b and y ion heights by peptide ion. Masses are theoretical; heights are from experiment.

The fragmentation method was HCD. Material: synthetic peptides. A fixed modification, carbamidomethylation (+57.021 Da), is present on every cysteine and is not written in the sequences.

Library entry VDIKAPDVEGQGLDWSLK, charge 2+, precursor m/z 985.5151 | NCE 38
527.319   100 [b5]
533.308   77 [y4]
215.103   61 [b2]
1003.521   53 [y9]
818.441   45 [y7]
1443.711   44 [y13]
347.229   40 [y3]
648.335   40 [y5]
147.113   34 [y1]
260.197   31 [y2]
328.187   30 [b3]
1231.632   16 [y11]
1132.563   15 [y10]
1514.749   13 [y14]
761.419   12 [y6]
1346.659   9 [y12]
456.282   6 [b4]
967.509   4 [b9]

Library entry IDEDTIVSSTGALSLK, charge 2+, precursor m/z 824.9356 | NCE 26
962.552   100 [y10]
863.483   76 [y9]
1075.636   25 [y11]
574.235   24 [b5]
776.451   19 [y8]
687.320   14 [b6]
473.188   13 [b4]
229.118   11 [b2]
1176.683   11 [y12]
347.229   9 [y3]
689.419   9 [y7]
588.372   8 [y6]
1291.710   8 [y13]
358.161   6 [b3]
786.388   6 [b7]
460.313   5 [y4]
768.394   5 [y15++]
147.113   3 [y1]
260.197   3 [y2]
531.350   3 [y5]
873.420   1 [b8]
1535.780   1 [y15]

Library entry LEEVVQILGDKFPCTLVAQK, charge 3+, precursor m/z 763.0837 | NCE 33
243.134   100 [b2]
916.492   83 [y8]
372.177   65 [b3]
346.208   42 [y3]
909.003   29 [y16++]
471.245   28 [b4]
738.898   24 [y13++]
859.469   22 [y15++]
1063.560   22 [y9]
1363.704   21 [y12]
795.440   20 [y14++]
1023.059   20 [y18++]
445.277   19 [y4]
147.113   18 [y1]
458.750   15 [y8++]
275.171   14 [y2]
1476.788   12 [y13]
958.537   11 [y17++]
659.409   9 [y6]
682.356   9 [y12++]
1087.580   9 [y19++]
1191.655   9 [y10]
570.313   8 [b5]
698.372   8 [b6]
819.439   8 [y7]
558.361   7 [y5]
811.456   7 [b7]
532.284   4 [y9++]
596.331   4 [y10++]
1306.682   4 [y11]
1589.872   3 [y14]
653.845   2 [y11++]

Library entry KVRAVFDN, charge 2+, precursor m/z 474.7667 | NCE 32
816.473   100 [b7]
133.061   88 [y1]
554.377   57 [b5]
408.740   50 [b7++]
701.446   50 [b6]
351.227   33 [b6++]
248.088   30 [y2]
820.431   30 [y7]
721.363   22 [y6]
277.692   20 [b5++]
455.309   18 [b4]
395.156   9 [y3]

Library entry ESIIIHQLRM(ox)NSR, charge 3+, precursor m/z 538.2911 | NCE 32
585.812   100 [y9++]
642.354   83 [y10++]
529.270   75 [y8++]
698.896   24 [y11++]
217.082   13 [b2]
460.740   12 [y7++]
742.412   10 [y12++]
330.166   9 [b3]
396.711   4 [y6++]
443.250   4 [b4]
175.119   3 [y1]
619.340   2 [b10++]
523.229   1 [y4]

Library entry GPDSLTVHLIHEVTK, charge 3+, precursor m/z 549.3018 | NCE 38
147.113   100 [y1]
248.160   64 [y2]
155.081   63 [b2]
613.330   58 [y5]
488.782   53 [y8++]
726.414   42 [y6]
976.557   42 [y8]
270.108   39 [b3]
839.499   35 [y7]
746.412   31 [y13++]
476.271   25 [y4]
538.317   23 [y9++]
347.229   22 [y3]
688.898   18 [y12++]
588.840   13 [y10++]
645.382   13 [y11++]
1075.626   10 [y9]
1176.674   8 [y10]
357.140   7 [b4]
650.338   6 [b12++]
307.169   5 [y5++]
420.253   4 [y7++]